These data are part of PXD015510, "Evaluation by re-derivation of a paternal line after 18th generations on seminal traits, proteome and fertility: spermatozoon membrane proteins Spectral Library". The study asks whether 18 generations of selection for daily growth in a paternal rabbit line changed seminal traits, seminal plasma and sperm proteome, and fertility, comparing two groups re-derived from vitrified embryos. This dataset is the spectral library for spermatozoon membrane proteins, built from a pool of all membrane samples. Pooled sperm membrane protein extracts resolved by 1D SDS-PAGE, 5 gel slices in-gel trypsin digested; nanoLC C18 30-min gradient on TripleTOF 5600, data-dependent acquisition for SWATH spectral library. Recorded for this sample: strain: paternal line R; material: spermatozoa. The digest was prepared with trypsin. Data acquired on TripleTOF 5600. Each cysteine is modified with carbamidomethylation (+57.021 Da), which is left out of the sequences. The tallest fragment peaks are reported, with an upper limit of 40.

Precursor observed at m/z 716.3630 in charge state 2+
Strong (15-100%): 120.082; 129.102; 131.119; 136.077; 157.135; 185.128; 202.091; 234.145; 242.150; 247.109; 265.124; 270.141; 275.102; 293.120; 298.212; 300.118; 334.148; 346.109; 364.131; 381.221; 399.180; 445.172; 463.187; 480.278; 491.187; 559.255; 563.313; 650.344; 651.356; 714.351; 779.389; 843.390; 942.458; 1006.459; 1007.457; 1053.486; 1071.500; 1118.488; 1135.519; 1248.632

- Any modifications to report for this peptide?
  Yes, the peptide has oxidation on M8.

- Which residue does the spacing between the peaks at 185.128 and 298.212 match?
  The residue mass of leucine or isoleucine (L/I) is 113.084, which matches the gap of 113.084.

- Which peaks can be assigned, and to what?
  120.082 imm. F
129.102 y1-H2O
136.077 imm. Y
157.135 a2
185.128 b2
234.145 y2
298.212 b3
463.187 int ESM(+15.99)V
480.278 y4
559.255 y9-NH3++
714.351 y6
779.389 y7-CH4SO
843.390 y7
942.458 y8-CH4SO
1006.459 y8

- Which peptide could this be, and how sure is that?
  ALIQYESM(+15.99)VFSK (secure, 99%)

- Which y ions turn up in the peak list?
  y2, y4, y6, y7 and y8.